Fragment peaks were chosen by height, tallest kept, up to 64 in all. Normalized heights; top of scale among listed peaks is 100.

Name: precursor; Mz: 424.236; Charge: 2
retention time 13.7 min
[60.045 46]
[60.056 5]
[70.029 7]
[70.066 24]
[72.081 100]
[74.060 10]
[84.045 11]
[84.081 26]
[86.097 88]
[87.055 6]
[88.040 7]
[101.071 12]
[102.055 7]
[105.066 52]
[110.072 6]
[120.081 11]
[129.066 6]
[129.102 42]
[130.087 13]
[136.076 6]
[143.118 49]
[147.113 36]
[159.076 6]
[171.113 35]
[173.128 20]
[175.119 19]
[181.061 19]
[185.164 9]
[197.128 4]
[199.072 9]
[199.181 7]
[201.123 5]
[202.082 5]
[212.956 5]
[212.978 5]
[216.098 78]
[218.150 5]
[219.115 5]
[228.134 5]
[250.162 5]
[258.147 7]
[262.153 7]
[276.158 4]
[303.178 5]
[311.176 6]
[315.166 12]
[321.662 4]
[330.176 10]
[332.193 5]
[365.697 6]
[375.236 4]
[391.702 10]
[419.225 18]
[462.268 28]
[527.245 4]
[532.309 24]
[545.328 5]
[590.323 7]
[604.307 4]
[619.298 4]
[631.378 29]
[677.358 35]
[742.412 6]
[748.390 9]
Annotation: 175.119 y1 | 262.153 y2 | 375.236 y3 | 462.268 y4 | 590.323 y5 | 677.358 y6 | 748.390 y7 | 171.113 b2 | 258.147 b3 | 330.176 y6-H2O 2+ | 365.697 y7-H2O 2+ | 143.118 a2 | 60.045 imm(S) | 72.081 imm(V) | 84.045 imm(Q-NH3) | 86.097 imm(L/I) | 101.071 imm(Q)
Top candidate: VASQSISR
Chance of being right: 0.98
Calculated monoisotopic mass: 846.4559 Da; Explained intensity: 44%; Organism: Bos taurus; Neutral mass: 846.457 Da; Order not shown by the fragments: none
Further peaks fit a co-eluting peptide: SQVISNAK (2+, m/z 423.74): 147.113 y1 | 216.098 b2 | 218.150 y2 | 315.166 b3 | 332.193 y3 | 419.225 y4 | 532.309 y5 | 631.378 y6

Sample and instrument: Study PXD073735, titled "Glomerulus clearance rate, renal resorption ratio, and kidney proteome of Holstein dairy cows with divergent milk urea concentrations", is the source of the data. The sample derives from Bos taurus. Conditions of this sample: strain: German Holstein; material: kidney cortex and medulla; medium: total mixed ration, 15% crude protein. Enzyme: trypsin. Instrument of acquisition: Q Exactive HF.